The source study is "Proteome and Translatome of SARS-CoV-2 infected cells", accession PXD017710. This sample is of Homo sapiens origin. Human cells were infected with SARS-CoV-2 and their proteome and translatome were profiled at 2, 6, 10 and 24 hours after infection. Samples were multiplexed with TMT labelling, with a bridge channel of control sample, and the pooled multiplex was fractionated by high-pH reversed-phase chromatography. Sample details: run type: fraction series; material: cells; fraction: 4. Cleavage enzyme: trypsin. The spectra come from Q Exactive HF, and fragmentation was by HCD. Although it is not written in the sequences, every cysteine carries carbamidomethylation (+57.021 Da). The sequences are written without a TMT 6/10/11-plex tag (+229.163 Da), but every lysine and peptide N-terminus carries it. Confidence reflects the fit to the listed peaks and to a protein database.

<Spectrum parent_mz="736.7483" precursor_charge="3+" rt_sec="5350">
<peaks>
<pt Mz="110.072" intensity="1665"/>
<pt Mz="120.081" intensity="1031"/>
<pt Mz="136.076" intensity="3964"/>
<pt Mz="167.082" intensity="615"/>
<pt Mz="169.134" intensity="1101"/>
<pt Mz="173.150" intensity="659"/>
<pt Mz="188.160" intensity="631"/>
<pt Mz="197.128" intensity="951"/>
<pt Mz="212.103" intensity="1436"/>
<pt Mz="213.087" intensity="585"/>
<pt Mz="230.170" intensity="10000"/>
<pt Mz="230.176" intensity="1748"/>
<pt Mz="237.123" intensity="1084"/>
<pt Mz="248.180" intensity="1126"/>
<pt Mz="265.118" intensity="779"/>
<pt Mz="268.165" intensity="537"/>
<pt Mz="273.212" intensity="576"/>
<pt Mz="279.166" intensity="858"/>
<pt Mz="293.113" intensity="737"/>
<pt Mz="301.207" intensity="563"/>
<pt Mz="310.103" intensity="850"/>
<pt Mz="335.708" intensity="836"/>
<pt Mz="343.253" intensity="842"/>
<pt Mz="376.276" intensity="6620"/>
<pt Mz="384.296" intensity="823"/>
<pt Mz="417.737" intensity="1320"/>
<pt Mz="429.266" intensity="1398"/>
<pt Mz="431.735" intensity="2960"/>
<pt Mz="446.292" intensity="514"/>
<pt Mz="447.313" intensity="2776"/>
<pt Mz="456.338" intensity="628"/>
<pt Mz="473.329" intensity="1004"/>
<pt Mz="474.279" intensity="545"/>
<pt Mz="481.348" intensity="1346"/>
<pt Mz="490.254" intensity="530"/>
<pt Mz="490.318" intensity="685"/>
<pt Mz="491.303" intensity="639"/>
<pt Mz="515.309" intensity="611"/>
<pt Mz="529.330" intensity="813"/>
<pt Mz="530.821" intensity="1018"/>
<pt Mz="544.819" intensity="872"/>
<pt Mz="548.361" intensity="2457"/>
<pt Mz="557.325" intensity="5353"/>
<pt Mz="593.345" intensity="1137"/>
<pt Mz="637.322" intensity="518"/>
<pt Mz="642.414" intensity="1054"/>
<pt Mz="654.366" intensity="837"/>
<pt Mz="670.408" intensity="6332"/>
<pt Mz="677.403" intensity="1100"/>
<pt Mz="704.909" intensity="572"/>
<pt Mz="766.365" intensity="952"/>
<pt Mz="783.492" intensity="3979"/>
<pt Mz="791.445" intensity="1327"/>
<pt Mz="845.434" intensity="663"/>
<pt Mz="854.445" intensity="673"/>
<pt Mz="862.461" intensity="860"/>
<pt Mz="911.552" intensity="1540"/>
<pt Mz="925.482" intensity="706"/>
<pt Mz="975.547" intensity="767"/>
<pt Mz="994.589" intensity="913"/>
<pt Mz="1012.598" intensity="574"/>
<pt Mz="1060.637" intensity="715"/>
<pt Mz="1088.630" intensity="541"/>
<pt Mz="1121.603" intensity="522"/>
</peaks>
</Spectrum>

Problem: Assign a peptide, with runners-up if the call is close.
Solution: AQQLIQTYELNETAK
Reliability: 0.99

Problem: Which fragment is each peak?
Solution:
m/z 136.076: Y immonium
m/z 230.170: cleaved tag
m/z 237.123: int. TY-CO
m/z 265.118: int. TY
m/z 273.212: a1
m/z 293.113: int. YE
m/z 301.207: b1
m/z 376.276: y1
m/z 429.266: b2
m/z 447.313: y2
m/z 529.330: a3
m/z 548.361: y3
m/z 557.325: b3
m/z 642.414: a4
m/z 670.408: b4
m/z 677.403: y4
m/z 783.492: b5
m/z 791.445: y5
m/z 911.552: b6
m/z 994.589: b7-H2O
m/z 1012.598: b7

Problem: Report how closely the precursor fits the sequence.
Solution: The m/z should be 736.7474 in theory, so the error is +1.2 ppm.

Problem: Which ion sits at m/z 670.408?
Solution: m/z 670.408 represents b4, namely the first 4 residues (AQQL), charge 1+.

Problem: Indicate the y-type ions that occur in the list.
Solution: y1, y2, y3, y4 and y5.